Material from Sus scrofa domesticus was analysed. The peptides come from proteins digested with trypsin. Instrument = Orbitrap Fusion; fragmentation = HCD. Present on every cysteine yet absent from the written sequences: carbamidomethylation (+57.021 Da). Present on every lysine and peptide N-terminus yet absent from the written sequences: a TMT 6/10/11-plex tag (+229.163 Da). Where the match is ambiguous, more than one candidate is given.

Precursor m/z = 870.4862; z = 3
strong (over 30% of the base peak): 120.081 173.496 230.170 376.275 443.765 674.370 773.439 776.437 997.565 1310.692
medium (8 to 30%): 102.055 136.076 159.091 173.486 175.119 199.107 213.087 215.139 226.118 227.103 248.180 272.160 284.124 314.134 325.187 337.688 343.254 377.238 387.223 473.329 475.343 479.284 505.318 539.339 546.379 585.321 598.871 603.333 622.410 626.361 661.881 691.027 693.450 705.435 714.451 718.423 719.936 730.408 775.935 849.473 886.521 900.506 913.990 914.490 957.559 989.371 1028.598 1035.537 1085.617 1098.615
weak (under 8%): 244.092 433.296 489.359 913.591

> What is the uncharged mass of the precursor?
Mass (neutral) 2608.437 Da, computed as (m/z − 1.00728) × 3.

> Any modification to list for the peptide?
No, nothing to report.

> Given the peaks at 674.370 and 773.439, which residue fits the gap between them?
A difference of 99.069 is observed; it matches valine (V), residue mass 99.068.

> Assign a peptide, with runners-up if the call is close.
FPEAVLAAGLTPDTPADILALER (0.99)

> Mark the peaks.
175.119 y1+, 714.451 y6+, 900.506 y8+, 997.565 y9+, 1098.615 y10+, 1310.692 y12+, 377.238 b1+, 603.333 b3+, 674.370 b4+, 773.439 b5+, 886.521 b6+, 957.559 b7+, 1028.598 b8+, 1085.617 b9+, 585.321 b3-H2O+, 272.160 GLT internal, 284.124 PAD internal, 314.134 TPD internal, 102.055 imm(E), 120.081 imm(F), 230.170 intact tag